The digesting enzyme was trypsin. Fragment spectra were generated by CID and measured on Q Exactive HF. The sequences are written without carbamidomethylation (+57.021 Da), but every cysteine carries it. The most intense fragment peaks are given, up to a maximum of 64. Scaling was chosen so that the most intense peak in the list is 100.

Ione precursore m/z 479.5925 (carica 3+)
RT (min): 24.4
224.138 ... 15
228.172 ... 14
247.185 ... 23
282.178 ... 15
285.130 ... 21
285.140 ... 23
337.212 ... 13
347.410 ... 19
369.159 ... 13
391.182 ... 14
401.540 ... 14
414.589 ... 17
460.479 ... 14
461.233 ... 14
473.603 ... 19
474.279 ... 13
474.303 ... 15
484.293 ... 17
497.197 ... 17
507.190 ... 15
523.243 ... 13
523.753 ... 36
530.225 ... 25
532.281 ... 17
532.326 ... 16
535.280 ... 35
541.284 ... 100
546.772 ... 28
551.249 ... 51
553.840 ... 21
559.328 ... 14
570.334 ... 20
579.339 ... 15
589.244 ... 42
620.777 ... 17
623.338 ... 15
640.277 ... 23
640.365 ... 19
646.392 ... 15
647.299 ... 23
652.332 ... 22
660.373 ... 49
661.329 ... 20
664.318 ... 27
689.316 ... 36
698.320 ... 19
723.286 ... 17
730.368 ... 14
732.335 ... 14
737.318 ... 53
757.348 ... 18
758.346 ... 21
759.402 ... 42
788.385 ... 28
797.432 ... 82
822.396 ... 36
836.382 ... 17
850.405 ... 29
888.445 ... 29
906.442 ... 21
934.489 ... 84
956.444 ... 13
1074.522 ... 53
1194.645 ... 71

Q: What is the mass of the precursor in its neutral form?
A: 1435.756 Da, from (m/z − 1.00728) × 3.

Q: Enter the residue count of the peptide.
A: Length: 11 residues.

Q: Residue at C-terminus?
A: Lysine [K].

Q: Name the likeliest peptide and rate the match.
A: ELLFHHEWVVK, probability 99%

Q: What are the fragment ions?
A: 228.17 is y2-H2O, 532.28 is y8-H2O++, 535.28 is internal-LFHH, 541.28 is y8++, 546.77 is b8++, 660.37 is y5, 759.40 is b6-H2O, 797.43 is y6, 888.45 is b7-H2O, 906.44 is b7, 934.49 is y7, 1074.52 is b8-H2O, 1194.65 is y9

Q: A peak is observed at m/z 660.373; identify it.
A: That peak, m/z 660.373, is y5: the last 5 residues (EWVVK), charge 1+.

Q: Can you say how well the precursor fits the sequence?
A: Referenced to the computed m/z of 479.5943, the error is -3.9 ppm.

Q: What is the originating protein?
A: Transportin-1 (Tnpo1, Q8BFY9), residues 412 to 422.